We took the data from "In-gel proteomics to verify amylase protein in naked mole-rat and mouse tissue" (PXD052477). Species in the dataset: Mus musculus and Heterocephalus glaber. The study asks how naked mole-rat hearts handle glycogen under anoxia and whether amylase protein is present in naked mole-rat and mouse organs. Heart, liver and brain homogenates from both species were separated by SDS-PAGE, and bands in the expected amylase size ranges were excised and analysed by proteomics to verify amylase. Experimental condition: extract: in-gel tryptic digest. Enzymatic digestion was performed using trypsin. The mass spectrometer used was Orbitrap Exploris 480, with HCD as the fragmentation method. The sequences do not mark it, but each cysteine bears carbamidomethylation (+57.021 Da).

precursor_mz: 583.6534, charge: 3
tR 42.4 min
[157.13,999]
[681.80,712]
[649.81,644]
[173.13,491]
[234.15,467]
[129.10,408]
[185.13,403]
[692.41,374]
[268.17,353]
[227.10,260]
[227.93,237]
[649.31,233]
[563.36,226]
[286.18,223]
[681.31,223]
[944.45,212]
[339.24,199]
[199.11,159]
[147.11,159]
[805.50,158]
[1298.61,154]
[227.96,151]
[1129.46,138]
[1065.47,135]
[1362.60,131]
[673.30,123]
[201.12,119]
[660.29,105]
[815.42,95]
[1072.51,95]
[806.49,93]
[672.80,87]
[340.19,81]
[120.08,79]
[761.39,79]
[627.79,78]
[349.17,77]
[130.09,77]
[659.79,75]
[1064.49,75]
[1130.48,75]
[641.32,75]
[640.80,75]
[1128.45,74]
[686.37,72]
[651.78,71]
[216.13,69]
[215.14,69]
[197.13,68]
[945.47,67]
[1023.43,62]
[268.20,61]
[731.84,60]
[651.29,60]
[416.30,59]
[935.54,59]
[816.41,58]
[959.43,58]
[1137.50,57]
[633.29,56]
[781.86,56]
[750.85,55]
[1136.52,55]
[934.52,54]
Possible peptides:
1. KVESLEEEIQ[Deamidated]FLRK | confident
Modifications: deamidation on Q10; Calculated monoisotopic mass: 1747.9356 Da; Cleavages seen: 8 of 13; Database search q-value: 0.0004; Organism: Mus musculus; Neutral mass: 1747.938 Da; Residues the ladder does not order: K1-V2, E3-E6, L12-R13
Peak labels: 129.10 y1-18, 692.41 y5, 563.36 y4, 944.45 b8, 147.11 y1, 805.50 y6, 815.42 b7, 340.19 b3-17, 120.08 immonium F, 761.39 y12^2, 130.09 y1-17, 686.37 b6, 416.30 y3, 935.54 y7 iso1, 934.52 y7